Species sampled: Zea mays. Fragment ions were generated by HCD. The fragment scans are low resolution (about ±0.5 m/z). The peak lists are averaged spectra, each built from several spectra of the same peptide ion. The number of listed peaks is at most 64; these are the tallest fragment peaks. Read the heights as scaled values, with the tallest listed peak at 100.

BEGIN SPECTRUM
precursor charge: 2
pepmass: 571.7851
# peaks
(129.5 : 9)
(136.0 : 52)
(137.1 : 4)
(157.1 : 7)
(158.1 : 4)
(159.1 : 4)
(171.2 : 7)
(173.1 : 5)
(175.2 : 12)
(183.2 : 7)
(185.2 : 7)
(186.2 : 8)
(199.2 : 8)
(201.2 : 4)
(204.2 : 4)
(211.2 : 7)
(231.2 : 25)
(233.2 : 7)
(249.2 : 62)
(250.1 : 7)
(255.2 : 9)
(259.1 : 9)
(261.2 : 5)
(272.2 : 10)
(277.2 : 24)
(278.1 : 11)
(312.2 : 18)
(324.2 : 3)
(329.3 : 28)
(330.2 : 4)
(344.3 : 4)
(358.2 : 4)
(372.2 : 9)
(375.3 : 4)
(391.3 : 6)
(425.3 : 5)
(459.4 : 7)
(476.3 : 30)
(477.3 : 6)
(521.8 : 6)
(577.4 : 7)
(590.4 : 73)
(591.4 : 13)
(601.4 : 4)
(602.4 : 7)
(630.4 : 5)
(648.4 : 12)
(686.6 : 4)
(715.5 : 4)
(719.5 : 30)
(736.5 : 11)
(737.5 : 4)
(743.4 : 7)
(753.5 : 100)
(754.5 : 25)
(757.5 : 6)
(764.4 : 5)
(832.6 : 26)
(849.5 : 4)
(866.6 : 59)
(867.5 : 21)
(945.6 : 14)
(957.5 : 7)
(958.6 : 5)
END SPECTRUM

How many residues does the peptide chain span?
A total of 9 residues.

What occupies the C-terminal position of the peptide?
R = arginine.

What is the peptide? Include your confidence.
EFLYNFGPR
Reliability: 99%

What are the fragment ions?
753.5 y6, 590.4 y5, 249.2 a2, 866.6 y7, 136.0 imm Y, 476.3 y4, 329.3 y3, 754.5 y6 13C, 277.2 b2, 867.5 y7 13C, 312.2 y3-NH3, 591.4 y5 13C, 175.2 y1, 736.5 y6-NH3, 272.2 y2, 255.2 y2-NH3, 372.2 b3-H2O, 259.1 b2-H2O, 157.1 y1-H2O, 459.4 y4-NH3, 477.3 y4 13C, 849.5 y7-NH3, 737.5 y6-NH3 13C

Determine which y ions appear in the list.
y1, y2, y3, y4, y5, y6 and y7.

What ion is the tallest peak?
The signal at m/z 753.5 is annotated y6: the last 6 residues (YNFGPR), charge 1+.